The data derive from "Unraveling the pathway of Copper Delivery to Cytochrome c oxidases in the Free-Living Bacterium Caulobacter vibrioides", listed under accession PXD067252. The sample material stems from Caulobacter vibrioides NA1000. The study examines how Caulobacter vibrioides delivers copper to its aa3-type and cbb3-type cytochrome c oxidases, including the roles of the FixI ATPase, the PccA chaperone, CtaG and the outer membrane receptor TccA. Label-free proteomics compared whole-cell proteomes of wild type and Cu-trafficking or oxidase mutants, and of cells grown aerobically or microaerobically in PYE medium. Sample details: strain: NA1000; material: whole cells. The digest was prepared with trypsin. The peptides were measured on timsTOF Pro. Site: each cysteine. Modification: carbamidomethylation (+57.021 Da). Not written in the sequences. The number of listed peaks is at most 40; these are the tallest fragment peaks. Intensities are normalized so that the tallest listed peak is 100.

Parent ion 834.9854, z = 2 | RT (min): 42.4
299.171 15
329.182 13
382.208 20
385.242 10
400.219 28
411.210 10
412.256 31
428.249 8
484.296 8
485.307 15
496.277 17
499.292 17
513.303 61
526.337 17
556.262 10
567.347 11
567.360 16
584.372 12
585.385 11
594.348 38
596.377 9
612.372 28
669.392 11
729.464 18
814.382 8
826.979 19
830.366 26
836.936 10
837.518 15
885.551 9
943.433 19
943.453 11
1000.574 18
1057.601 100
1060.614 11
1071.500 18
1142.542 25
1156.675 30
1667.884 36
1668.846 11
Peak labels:
y7: 729.46
y9: 885.55
y10: 1000.57
y11: 1057.60
y12: 1156.68
b4: 400.22
b5: 513.30
b6: 612.37
b7: 669.39
b4-H2O: 382.21
b5-NH3: 496.28
a5: 485.31
a6: 584.37
int. LTN: 329.18
int. VATL: 385.24
int. TNLV: 428.25
Candidates:
#1 ALTNLVGN[Deamidated]GVATLVVAR - 0.90
Modified residues: deamidation on N8
Chemical formula: C73H129N21O23
Calculated monoisotopic mass: 1667.9570 Da
Bond coverage: 6 of 16
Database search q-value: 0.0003
Taxon: Caulobacter vibrioides
Residues the ladder does not order: A1-N4, G9-V10, A11-R17